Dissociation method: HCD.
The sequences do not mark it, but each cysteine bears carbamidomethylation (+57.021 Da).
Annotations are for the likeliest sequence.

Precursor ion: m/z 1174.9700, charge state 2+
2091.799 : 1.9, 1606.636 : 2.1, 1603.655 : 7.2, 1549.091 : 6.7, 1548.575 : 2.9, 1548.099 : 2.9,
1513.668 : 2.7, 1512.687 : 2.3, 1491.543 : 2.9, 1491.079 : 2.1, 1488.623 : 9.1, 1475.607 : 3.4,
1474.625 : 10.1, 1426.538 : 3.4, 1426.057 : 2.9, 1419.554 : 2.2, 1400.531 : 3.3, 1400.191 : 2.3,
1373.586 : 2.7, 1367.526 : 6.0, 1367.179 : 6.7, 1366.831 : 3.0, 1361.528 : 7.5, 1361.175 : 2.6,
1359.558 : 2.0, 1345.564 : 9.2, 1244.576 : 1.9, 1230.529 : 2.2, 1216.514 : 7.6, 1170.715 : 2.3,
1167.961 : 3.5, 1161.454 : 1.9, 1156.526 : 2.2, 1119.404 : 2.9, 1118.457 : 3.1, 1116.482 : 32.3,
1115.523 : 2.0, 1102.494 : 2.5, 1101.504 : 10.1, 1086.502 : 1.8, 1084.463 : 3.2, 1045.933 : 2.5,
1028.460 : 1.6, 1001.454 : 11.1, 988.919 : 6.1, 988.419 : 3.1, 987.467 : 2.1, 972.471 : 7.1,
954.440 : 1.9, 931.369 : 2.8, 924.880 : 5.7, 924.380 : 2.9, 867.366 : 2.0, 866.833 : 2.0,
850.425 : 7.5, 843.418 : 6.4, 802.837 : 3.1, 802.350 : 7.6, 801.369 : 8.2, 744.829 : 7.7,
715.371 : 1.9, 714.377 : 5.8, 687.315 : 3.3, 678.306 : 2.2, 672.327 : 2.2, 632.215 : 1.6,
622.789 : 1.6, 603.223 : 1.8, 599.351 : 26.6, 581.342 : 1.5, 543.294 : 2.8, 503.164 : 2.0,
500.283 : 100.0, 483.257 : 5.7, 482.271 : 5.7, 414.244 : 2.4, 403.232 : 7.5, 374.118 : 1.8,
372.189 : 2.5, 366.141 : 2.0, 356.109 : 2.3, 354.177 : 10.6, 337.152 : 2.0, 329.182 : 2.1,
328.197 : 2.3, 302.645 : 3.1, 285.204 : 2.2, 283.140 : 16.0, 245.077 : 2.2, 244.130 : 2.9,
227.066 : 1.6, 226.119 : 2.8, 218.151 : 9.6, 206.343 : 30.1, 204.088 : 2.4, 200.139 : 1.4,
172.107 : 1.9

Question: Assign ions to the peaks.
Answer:
218.15,y2
403.23,y4
500.28,y5
599.35,y6
714.38,y7
843.42,y8
972.47,y9
1101.50,y10
1216.51,y11
1345.56,y12
1474.63,y13
988.42,y17++
1045.93,y18++
374.12,b3
503.16,b4
632.22,b5
200.14,y2-H2O
328.20,y3-H2O
329.18,y3-NH3
483.26,y5-NH3
954.44,y9-H2O
1084.46,y10-NH3
356.11,b3-H2O
227.07,int. ED-H2O
244.13,int. DK
245.08,int. ED
283.14,int. PGQ
354.18,int. PGQA
988.92,y17++ isotope

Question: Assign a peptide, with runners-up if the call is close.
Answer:
1. EEDEEDKEEDEEEDVPGQAK (firm)

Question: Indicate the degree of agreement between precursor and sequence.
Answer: The calculated value is m/z 1174.9722, and the resulting error is -1.9 ppm.

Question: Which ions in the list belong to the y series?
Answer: y2, y4, y5, y6, y7, y8, y9, y10, y11, y12, y13, y17 and y18.

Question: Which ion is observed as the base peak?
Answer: Ion y5 is the peak at m/z 500.283: the last 5 residues (PGQAK), charge 1+.